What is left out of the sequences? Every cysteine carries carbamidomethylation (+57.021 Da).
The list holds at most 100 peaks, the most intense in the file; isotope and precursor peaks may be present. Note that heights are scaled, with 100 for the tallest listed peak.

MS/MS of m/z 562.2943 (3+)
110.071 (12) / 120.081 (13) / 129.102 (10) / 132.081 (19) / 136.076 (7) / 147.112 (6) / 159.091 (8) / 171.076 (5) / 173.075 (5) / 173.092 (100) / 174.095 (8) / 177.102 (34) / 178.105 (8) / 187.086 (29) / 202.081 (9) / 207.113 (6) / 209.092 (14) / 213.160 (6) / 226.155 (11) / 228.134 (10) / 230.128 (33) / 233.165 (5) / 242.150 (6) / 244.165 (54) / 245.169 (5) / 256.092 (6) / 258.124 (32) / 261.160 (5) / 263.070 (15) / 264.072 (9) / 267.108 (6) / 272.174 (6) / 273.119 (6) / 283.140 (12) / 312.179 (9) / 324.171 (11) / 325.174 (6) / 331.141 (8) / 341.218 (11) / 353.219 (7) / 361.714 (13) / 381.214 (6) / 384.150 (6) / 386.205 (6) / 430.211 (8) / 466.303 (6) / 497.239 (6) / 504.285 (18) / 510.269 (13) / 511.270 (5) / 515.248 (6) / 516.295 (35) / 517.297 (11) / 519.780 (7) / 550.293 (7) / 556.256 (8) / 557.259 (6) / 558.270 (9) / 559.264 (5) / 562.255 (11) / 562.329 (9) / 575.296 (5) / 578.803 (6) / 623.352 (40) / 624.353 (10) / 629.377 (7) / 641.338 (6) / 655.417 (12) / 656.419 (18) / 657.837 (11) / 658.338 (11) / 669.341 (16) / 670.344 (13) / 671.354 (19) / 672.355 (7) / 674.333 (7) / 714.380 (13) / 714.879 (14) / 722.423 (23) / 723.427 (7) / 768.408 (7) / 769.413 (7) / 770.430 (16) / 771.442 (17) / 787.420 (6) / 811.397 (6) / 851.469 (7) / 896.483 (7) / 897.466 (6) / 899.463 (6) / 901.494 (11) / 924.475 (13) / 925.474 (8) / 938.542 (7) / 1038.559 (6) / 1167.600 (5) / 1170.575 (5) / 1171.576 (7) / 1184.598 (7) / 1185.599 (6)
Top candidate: AWLFEHFLHPYPK
How sure: 0.99
Also possible: none
Mods: none
Molecular formula: C86H113N19O17
Mass error: +2.9 ppm
Share of listed intensity explained: 26%
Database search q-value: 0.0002
Precursor neutral mass: 1683.861 Da
Stretches of unproven order: A1-W2, F7-L8, P10-Y11
Assignments:
147.11 → y1
244.17 → y2
504.29 → y4
641.34 → y5
901.49 → y7
1038.56 → y8
519.78 → y8(2+)
1167.60 → y9
657.84 → y10(2+)
714.38 → y11(2+)
258.12 → b2
129.10 → y1-H2O
226.16 → y2-H2O
575.30 → y9-H2O(2+)
230.13 → a2
511.27 → LHPY internal
110.07 → immonium H
120.08 → immonium F
136.08 → immonium Y
159.09 → immonium W
245.17 → y2 isotope
658.34 → y10(2+) isotope
714.88 → y11(2+) isotope

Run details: Biological source: Arabidopsis thaliana. Sample details: genotype: PRR9:PRR9-GFP transgenic; material: seedlings; treatment: blue light 40 µmol m-2 s-1; time: 5 h blue light from ZT0 (ZT5); medium: MS medium with 3% sucrose; extract: GFP-Trap immunoprecipitation of PRR9-GFP, on-bead trypsin digest. The digesting enzyme was trypsin. The measurements used Orbitrap Fusion Lumos as the mass spectrometer and HCD for fragmentation.